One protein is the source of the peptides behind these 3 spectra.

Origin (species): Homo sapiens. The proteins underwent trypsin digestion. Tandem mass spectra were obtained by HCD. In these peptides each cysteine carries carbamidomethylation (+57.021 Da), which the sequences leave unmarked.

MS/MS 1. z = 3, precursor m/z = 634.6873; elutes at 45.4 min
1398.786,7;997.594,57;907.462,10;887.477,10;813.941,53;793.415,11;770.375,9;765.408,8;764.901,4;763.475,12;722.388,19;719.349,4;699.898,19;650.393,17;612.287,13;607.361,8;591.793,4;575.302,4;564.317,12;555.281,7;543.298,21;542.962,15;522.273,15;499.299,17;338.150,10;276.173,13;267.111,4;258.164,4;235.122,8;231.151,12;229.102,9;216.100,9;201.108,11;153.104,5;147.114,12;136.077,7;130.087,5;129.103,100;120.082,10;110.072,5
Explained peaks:
147.114	y1 +K
650.393	y5
763.475	y6 +I
997.594	y8 +PH
499.299	y8^2
1398.786	y12
699.898	y12^2
765.408	y13^2 +M
813.941	y14^2 +P
542.962	y14^3
887.477	y15^2 +F
276.173	b2 +KF
719.349	b6
764.901	b13^2
129.103	y1-18
130.087	y1-17
258.164	b2-18
201.108	int(PM-28)
216.100	int(SQ)
229.102	int(PM)
235.122	int(PH)
110.072	H immonium
120.082	F immonium
136.077	Y immonium
543.298	y14^3 M+1
Sequence: KFPMSQSVPHIYIQVK
Match probability: 99%

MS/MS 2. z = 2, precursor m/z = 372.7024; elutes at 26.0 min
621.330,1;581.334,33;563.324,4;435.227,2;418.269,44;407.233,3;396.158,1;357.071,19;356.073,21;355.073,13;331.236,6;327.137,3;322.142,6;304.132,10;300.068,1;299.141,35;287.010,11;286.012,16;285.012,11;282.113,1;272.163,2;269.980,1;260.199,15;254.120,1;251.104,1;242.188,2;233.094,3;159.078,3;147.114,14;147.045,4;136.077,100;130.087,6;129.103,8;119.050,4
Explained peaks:
147.114	y1 +K
260.199	y2 +L
331.236	y3 +A
418.269	y4 +S
581.334	y5 +Y
327.137	b2 +YY
129.103	y1-18
130.087	y1-17
242.188	y2-18
563.324	y5-18
396.158	b3-18
299.141	a2
159.078	int(SA)
233.094	int(YS-18)
251.104	int(YS)
272.163	int(SAL)
304.132	int(YSA-18)
322.142	int(YSA)
435.227	int(YSAL)
136.077	Y immonium
Sequence: YYSALK
Match probability: 99%

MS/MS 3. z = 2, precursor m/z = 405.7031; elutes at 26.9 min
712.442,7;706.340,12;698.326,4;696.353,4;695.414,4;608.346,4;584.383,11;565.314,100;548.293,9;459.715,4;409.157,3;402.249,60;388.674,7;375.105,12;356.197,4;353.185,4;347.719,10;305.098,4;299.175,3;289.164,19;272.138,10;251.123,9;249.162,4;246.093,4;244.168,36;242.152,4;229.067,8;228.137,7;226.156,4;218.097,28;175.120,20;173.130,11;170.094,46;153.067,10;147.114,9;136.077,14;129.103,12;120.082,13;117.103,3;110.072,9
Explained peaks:
175.120	y1 +R
289.164	y2 +N
402.249	y3 +I
565.314	y4 +Y
696.353	y5 +M
246.093	b2 +NM
409.157	b3 +Y
272.138	y2-17
229.067	b2-17
218.097	a2
228.137	int(IN)
136.077	Y immonium
Sequence: NMYINR
Match probability: 98%

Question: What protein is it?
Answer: Exocyst complex component 6 (EXOC6, Q8TAG9).

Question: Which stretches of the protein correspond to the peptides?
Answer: YYSALK (154-159), NMYINR (243-248), KFPMSQSVPHIYIQVK (478-493).

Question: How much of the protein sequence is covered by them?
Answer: The peptides cover 28 of the 804 residues, i.e. 3%.